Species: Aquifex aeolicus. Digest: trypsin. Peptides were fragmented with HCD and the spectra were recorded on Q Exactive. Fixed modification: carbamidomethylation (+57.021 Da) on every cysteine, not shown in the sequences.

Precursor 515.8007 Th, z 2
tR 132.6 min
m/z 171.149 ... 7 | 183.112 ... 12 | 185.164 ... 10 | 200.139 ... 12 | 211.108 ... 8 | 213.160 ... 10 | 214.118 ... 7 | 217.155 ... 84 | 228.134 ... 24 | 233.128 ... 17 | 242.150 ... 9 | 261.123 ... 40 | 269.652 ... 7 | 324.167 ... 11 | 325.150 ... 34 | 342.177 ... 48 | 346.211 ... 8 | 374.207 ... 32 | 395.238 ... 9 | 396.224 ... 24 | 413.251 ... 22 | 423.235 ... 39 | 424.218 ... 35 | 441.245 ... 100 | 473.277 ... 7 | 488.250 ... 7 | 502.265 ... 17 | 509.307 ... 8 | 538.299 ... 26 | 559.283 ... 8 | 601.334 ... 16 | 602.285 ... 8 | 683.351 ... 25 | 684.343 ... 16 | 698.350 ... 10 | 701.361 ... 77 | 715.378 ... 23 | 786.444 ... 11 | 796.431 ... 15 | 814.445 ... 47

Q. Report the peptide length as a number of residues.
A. 9 residues long.

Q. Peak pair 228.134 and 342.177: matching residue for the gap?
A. It works out to 114.043, which fits asparagine (N) (residue mass 114.043).

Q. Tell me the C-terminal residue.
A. V (valine).

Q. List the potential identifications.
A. {"QVNVPYIVV": "almost certain, 99%"}

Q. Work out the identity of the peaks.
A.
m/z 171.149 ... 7 ? | 183.112 ... 12 ? | 185.164 ... 10 int(IV-CO) | 200.139 ... 12 a2 | 211.108 ... 8 b2-NH3 | 213.160 ... 10 int(IV) | 214.118 ... 7 int(VN) | 217.155 ... 84 y2 | 228.134 ... 24 b2 | 233.128 ... 17 int(PY-CO) | 242.150 ... 9 ? | 261.123 ... 40 int(PY) | 269.652 ... 7 ? | 324.167 ... 11 b3-H2O | 325.150 ... 34 b3-NH3 | 342.177 ... 48 b3 | 346.211 ... 8 ? | 374.207 ... 32 int(PYI) | 395.238 ... 9 ? | 396.224 ... 24 ? | 413.251 ... 22 a4 | 423.235 ... 39 b4-H2O | 424.218 ... 35 b4-NH3 | 441.245 ... 100 b4 | 473.277 ... 7 int(VPYI) | 488.250 ... 7 ? | 502.265 ... 17 ? | 509.307 ... 8 ? | 538.299 ... 26 b5 | 559.283 ... 8 ? | 601.334 ... 16 ? | 602.285 ... 8 ? | 683.351 ... 25 b6-H2O | 684.343 ... 16 ? | 698.350 ... 10 ? | 701.361 ... 77 b6 | 715.378 ... 23 ? | 786.444 ... 11 y7-NH3 | 796.431 ... 15 b7-H2O | 814.445 ... 47 b7

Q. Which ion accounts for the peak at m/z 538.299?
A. The annotation at m/z 538.299 is b5, which stands for the first 5 residues (QVNVP), charge 1+.

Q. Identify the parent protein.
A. Elongation factor Tu (tufA, O66429), residues 129 to 137.

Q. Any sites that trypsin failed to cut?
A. No, none.